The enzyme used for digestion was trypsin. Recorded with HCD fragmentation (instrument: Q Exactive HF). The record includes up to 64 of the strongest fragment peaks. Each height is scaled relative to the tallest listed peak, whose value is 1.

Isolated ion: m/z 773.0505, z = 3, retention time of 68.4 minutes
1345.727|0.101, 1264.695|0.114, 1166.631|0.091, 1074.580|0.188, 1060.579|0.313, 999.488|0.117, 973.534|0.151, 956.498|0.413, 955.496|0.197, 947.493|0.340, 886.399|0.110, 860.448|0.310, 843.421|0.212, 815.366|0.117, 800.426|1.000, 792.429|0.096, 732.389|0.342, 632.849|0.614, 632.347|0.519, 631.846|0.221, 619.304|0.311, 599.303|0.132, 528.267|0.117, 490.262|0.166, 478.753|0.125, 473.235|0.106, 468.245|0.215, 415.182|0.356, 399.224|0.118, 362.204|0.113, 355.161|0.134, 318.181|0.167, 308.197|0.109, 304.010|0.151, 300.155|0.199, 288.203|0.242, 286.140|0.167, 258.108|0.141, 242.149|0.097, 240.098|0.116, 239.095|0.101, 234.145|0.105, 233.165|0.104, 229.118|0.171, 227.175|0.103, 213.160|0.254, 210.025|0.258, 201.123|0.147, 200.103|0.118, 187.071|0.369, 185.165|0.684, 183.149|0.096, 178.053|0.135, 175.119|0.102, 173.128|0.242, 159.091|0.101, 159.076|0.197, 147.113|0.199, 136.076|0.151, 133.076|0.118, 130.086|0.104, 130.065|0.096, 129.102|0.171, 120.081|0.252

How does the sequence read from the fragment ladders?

A neutral mass of 2316.130 Da follows from the precursor at m/z 773.0505 with charge 3+.

The y ions, taken from the C-terminus, build up from water plus a proton (19.018):
y1 147.113: +128.095 = K
y2 234.145: +87.032 = S
y3 362.204: +128.059 = Q
y4 490.262: +128.058 = Q
y5 619.304: +129.042 = E
y6 732.389: +113.085 = L/I
y7 860.448: +128.059 = Q
y8 973.534: +113.086 = L/I
y9 1074.580: +101.046 = T
Final y -> MH+: 1242.56 = a gap that this step does not resolve

b fragments, read from the N-terminus, starting with one proton (1.007):
b 187.071: +186.064 = perhaps W, or A + D, or E + G (order unknown)
b 300.155: +113.084 = L/I
b 415.182: +115.027 = tentatively D
b 528.267: +113.085 = L/I
b 599.303: +71.036 = A

Joining the ladders at b 599.303 and y 1074.580: 644.26 = a gap that this step does not resolve

The steps fix [186.064 Da]L[115.027 Da]LA[644.26 Da]TLQLEQQSK, where a mass stands for residues that they leave open. L stands for leucine or isoleucine, which have the same mass.

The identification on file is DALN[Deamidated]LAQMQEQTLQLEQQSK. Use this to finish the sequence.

The gap of 186.064 is DA, calculated 186.064.
The gap of 115.027 is N[Deamidated], calculated 115.027.
The gap of 644.26 is QMQEQ, calculated 644.259.
Total: 2316.127 Da calculated, 2316.130 Da from the precursor.

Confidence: 0.99
Labelled peaks: 129.102 y(1)-H2O; 130.086 y(1)-NH3; 147.113 y(1); 159.076 a(2); 187.071 b(2); 234.145 y(2); 300.155 b(3); 362.204 y(3); 415.182 b(4); 473.235 y(4)-NH3; 478.753 y(8)-NH3++; 490.262 y(4); 528.267 b(5); 599.303 b(6); 619.304 y(5); 732.389 y(6); 843.421 y(7)-NH3; 860.448 y(7); 956.498 y(8)-NH3; 973.534 y(8); 1074.580 y(9)